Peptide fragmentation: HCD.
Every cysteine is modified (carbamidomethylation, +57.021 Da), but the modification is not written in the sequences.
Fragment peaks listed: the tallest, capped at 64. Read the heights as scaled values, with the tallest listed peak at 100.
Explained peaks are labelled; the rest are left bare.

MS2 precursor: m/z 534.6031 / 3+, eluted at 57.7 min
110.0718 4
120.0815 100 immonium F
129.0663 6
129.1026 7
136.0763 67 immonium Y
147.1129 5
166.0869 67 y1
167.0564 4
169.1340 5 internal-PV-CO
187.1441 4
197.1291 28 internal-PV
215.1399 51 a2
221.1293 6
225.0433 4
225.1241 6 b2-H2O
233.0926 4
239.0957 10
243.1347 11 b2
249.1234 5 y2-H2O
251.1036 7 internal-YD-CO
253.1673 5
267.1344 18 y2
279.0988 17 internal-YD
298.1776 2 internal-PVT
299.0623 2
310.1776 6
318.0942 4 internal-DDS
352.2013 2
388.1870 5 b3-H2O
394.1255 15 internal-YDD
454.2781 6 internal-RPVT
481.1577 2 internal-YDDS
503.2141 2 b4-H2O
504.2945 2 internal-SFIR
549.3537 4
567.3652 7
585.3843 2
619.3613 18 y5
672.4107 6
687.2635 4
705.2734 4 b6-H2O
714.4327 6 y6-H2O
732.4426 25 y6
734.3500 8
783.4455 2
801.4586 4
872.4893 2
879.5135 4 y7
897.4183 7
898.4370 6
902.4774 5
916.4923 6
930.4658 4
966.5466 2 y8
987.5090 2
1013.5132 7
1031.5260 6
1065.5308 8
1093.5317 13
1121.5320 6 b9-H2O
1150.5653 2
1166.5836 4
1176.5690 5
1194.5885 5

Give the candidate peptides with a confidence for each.
* EIYDDSFIRPVTF (confidence 99%)